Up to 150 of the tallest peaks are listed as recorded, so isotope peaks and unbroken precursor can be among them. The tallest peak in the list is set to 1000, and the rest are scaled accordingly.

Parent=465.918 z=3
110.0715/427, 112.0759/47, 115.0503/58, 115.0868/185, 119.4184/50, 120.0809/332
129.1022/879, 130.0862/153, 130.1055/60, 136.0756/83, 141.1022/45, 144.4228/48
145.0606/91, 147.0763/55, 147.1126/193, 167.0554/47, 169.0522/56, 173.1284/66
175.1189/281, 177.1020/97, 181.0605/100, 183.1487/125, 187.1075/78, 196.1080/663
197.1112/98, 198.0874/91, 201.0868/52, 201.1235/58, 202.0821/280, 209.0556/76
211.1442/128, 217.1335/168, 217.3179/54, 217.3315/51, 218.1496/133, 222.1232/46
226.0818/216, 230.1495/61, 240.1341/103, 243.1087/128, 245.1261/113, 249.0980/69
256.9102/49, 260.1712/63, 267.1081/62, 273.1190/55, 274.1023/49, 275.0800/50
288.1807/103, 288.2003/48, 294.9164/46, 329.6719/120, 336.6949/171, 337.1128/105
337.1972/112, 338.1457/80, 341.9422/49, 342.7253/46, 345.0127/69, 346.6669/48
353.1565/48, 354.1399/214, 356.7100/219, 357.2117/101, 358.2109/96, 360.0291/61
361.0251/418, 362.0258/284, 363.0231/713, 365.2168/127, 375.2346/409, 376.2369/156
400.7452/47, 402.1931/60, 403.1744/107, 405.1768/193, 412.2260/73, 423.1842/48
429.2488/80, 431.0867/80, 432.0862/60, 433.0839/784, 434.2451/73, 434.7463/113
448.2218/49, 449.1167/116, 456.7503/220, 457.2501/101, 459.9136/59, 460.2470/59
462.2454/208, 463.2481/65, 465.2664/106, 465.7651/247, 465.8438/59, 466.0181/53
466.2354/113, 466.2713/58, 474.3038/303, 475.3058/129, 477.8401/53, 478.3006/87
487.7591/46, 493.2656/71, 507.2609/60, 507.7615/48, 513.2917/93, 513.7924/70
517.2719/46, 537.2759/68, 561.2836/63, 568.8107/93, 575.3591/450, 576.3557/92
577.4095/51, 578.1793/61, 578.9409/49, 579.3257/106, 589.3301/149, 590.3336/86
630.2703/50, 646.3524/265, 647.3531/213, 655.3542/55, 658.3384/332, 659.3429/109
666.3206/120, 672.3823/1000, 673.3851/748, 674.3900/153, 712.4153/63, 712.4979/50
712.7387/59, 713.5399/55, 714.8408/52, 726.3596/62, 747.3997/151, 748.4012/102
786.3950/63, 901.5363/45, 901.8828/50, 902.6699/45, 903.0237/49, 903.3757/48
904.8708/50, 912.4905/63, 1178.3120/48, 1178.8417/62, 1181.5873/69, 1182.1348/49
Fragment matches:
imm(H) 110.0715
imm(F) 120.0809
y1-H2O+ 129.1022
y1-NH3+ 130.0862
y1-H2O+ isotope 130.1055
y1+ 147.1126
y2-NH3+ 201.1235
y2+ 218.1496
b2-NH3+ 226.0818
b2+ 243.1087
y5++ 288.1807
int(AEH) 338.1457
b3-H2O+ 353.1565
b3-NH3+ 354.1399
y6++ 356.7100
y6++ isotope 357.2117
int(PLF) 358.2109
y3+ 365.2168
b7-H2O++ 402.1931
y7-H2O++ 412.2260
int(PLFA) 429.2488
y8++ 456.7503
y8++ isotope 457.2501
precursor-H2O+++ 459.9136
precursor-H2O+++ isotope 460.2470
y4+ 478.3006
b9-H2O++ 507.2609
b9-H2O++ isotope 507.7615
y9++ 513.2917
y9++ isotope 513.7924
b5-H2O+ 537.2759
y10-NH3++ 568.8107
y5+ 575.3591
b6-H2O+ 666.3206
y6+ 712.4153
y8+ 912.4905
Best hit: QNQLAEHPLFAK
Confidence: 99%
Formula: C63H98N18O18
Theoretical neutral mass: 1394.7306 Da
Protein: Eukaryotic translation initiation factor 3 subunit K (A0A0F7ST64)
Species: Phaffia rhodozyma
Looks chimeric with: SGGAPPWMK/2 at m/z 465.73, with b2+ 145.0606, b3+ 202.0821, b4+ 273.1190, y4+ 561.2836, y5+ 658.3384, y7+ 786.3950

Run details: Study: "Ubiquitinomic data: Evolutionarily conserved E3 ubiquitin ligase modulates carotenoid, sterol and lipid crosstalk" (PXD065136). Sample: Phaffia rhodozyma. Conditions of this sample: strain: CBS 6938; material: cells; time: 12 h culture; extract: K-ε-GG ubiquitin remnant peptide enrichment. Proteins were digested with trypsin. Fragmentation: HCD; instrument: Q Exactive HF-X.